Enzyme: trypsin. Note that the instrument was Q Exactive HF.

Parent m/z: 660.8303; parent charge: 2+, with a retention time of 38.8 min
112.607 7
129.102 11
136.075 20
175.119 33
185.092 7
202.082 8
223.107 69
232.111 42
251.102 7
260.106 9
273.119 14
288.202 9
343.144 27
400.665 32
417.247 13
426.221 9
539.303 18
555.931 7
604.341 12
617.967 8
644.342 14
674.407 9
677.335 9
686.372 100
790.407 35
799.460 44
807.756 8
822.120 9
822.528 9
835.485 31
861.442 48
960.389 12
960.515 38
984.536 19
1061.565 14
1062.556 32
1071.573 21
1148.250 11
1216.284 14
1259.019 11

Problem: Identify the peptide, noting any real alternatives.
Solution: C(+57.02)VTVAGELSQTR
Match probability: 0.99

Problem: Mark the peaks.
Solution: 175.12 y1 | 232.11 a2 | 260.11 b2 | 343.14 b3-H2O | 604.34 y5 | 790.41 y7 | 861.44 y8 | 960.52 y9 | 1061.57 y10
Looks chimeric with: SYSNAIFLHNR/2 at m/z 661.34, with 251.10 b2 | 426.22 y3 | 539.30 y4 | 686.37 y5 | 799.46 y6 | 984.54 y8 | 1071.57 y9